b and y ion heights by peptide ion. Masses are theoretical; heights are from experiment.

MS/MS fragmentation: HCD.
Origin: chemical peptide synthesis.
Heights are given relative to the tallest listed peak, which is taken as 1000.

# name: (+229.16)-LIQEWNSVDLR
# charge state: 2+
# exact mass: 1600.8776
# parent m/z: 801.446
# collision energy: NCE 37
# Mass;Abundance;Annotation
175.119;220;y1
288.203;1000;y2
343.254;310;b1
403.230;20;y3
456.338;160;b2
584.397;130;b3
589.330;20;y5
703.373;20;y6
713.440;190;b4
889.453;60;y7
899.519;50;b5
1013.562;40;b6
1018.495;30;y8
1100.594;30;b7
1146.554;40;y9
1259.638;50;y10
1314.689;60;b9
1427.773;20;b10
//

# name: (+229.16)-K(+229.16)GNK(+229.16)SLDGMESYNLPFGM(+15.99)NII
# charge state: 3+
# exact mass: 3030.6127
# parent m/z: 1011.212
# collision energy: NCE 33
# Mass;Abundance;Annotation
245.186;20;y2
558.379;10;b4^2
587.428;30;b1
601.895;20;b5^2
644.450;20;b2
658.437;40;b6^2
710.354;10;y6
715.950;500;b7^2
807.407;180;y7
809.981;60;b9^2
874.503;160;b10^2
918.019;130;b11^2
920.491;30;y8
999.550;140;b12^2
1056.572;1000;b13^2
1113.114;870;b14^2
1235.174;90;b16^2
1263.685;40;b17^2
1394.224;10;b19^2
1430.893;40;b7
//

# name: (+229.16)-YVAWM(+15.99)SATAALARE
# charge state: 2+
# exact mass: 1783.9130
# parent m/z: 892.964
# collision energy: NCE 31
# Mass;Abundance;Annotation
375.199;53;y3
393.234;1000;b1
492.302;790;b2
559.320;53;y5
563.339;684;b3
630.357;105;y6
731.405;105;y7
749.418;263;b4
802.442;211;y8
889.474;211;y9
896.454;53;b5
1036.509;53;y10
1222.589;53;y11
1293.626;105;y12
1392.694;105;y13
//

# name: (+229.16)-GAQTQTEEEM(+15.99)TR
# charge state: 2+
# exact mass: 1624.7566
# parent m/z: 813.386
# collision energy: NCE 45
# Mass;Abundance;Annotation
175.119;1000;y1
276.167;400;y2
287.192;510;b1
358.229;610;b2
423.202;30;y3
486.287;800;b3
587.335;500;b4
715.394;460;b5
816.441;220;b6
945.484;310;b7
1074.526;240;b8
1203.569;50;b9
//

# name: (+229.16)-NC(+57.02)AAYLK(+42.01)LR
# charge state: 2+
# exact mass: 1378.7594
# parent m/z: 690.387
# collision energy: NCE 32
# Mass;Abundance;Annotation
175.119;1000;y1
288.203;120;y2
344.213;460;b1
458.309;130;y3
504.244;280;b2
546.789;40;b7^2
571.393;100;y4
575.281;280;b3
646.318;590;b4
734.456;150;y5
805.493;220;y6
809.381;610;b5
876.530;210;y7
922.465;440;b6
1036.561;240;y8
1092.571;290;b7
1205.655;140;b8
//

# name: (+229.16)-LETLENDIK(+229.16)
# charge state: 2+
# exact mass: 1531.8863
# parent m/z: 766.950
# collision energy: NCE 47
# Mass;Abundance;Annotation
343.254;770;b1
376.276;700;y1
472.297;1000;b2
489.360;650;y2
573.345;580;b3
604.387;100;y3
686.429;200;b4
718.430;100;y4
815.471;150;b5
847.472;60;y5
929.514;60;b6
960.556;20;y6
1044.541;160;b7
1190.647;20;y8
//

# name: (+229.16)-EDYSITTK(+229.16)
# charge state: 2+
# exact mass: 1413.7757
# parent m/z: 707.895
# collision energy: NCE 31
# Mass;Abundance;Annotation
359.213;250;b1
376.276;240;y1
474.240;1000;b2
477.323;280;y2
578.371;540;y3
637.303;250;b3
691.455;230;y4
724.335;310;b4
778.487;360;y5
837.419;340;b5
938.467;180;b6
941.551;860;y6
1039.515;150;b7
1056.578;360;y7
//